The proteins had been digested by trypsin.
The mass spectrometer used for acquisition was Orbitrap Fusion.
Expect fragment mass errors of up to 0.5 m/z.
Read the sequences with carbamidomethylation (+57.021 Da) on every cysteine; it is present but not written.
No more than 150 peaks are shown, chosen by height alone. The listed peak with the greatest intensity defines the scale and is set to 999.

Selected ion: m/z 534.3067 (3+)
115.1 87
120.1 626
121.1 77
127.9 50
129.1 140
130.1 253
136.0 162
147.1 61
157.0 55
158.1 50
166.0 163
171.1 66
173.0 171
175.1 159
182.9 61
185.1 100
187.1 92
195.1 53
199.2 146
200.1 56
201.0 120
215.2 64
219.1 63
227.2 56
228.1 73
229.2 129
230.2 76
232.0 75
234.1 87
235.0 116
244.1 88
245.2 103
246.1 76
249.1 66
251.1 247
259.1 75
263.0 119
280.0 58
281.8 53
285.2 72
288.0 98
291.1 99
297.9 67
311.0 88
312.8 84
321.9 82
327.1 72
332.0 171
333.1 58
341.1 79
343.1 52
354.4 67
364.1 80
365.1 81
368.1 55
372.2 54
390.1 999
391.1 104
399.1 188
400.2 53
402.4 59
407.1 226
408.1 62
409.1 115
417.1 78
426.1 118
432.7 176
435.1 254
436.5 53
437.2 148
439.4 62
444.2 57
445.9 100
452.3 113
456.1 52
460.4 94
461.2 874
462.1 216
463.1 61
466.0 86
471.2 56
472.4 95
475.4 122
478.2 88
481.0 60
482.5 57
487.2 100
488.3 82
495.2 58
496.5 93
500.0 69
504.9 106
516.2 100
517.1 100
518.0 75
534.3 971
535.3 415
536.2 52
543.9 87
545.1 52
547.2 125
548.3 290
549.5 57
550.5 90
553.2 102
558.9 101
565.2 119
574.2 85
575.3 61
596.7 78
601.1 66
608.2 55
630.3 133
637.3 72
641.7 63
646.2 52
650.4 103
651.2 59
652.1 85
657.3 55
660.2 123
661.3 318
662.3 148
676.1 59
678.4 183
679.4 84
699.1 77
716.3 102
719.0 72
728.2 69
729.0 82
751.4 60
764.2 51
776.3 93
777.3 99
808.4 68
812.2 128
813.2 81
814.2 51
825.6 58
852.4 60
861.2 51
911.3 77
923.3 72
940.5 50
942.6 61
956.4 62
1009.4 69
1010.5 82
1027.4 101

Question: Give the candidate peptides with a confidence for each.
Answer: QPLILIFDSLAGASR
Assignment confidence: 0.99

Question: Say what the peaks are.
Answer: 390.1 (y_4), 461.2 (y_5), 120.1 (immonium F), 661.3 (y_7), 678.4 (b_6), 175.1 (y_1), 662.3 (y_7 M+1), 565.2 (b_5), 391.1 (y_4 M+1), 650.4 (a_6), 1027.4 (b_9), 776.3 (y_8), 574.2 (y_6), 679.4 (b_6 M+1), 923.3 (y_9), 825.6 (b_7), 940.5 (b_8)

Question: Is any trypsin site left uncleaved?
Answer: Missed sites: 0.

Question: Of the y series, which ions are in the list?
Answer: y1, y4, y5, y6, y7, y8 and y9.

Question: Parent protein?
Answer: LD13895p (velo, Q9VRY4, Drosophila melanogaster), residues 1562 to 1576.

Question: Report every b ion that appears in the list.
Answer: b5, b6, b7, b8 and b9.